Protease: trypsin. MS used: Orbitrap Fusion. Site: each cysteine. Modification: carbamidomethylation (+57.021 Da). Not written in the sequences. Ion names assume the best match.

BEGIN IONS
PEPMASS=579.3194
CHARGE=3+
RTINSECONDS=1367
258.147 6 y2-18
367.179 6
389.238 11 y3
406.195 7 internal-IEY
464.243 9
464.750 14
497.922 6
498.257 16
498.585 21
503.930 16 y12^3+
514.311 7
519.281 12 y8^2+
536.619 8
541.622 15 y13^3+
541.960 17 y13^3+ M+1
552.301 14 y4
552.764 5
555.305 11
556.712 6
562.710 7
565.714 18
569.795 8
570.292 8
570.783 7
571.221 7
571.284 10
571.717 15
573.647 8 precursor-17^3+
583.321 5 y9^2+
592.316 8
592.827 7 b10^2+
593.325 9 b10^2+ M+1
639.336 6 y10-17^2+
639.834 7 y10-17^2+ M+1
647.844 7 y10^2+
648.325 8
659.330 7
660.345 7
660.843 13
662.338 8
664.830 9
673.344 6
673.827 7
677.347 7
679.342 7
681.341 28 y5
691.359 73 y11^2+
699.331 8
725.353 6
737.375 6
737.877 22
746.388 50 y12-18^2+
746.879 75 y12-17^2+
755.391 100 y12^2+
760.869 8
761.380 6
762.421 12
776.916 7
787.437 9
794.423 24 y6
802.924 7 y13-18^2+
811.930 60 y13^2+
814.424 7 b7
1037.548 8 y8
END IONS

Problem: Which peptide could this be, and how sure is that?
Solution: {"LLQSEKDKIEYLEK": "confident, 99%"}